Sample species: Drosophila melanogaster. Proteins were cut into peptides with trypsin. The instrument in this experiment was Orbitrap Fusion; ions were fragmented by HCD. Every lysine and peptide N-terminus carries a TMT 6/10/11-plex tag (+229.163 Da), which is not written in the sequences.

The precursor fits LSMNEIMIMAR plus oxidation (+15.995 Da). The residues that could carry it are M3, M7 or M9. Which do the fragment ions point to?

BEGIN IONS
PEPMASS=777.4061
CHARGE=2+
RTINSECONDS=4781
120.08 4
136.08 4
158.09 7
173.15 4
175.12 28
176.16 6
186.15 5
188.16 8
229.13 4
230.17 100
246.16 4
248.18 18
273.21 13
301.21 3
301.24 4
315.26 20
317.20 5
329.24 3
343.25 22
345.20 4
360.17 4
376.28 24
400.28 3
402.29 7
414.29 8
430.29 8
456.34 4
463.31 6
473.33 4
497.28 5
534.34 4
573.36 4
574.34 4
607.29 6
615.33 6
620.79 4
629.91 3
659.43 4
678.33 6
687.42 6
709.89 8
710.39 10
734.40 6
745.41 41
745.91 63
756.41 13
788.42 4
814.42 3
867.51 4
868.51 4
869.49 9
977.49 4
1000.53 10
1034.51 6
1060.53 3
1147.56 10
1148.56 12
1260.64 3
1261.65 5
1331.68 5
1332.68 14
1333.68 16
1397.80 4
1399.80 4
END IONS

Placement on M3 fits y6 at 734.40 and y8 at 977.49; placement on M7 does not. Placement on M3 fits y6 at 734.40 and y8 at 977.49; placement on M9 does not. The modification sits at M3, so the peptide is LSM(+15.99)NEIMIMAR.

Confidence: firm
Peak annotations: 158.09 (y1-NH3), 175.12 (y1), 229.13 (y2-NH3), 230.17 (whole tag), 246.16 (y2), 315.26 (a1), 343.25 (b1), 360.17 (y3-NH3), 402.29 (a2), 430.29 (b2), 734.40 (y6), 745.41 (precursor-CH4SO++), 745.91 (precursor-CH4SO++ iso1), 756.41 (b5-CH4SO), 869.49 (b6-CH4SO), 977.49 (y8), 1000.53 (b7-CH4SO), 1060.53 (y9-CH4SO), 1147.56 (y10-CH4SO), 1148.56 (y10-CH4SO iso1)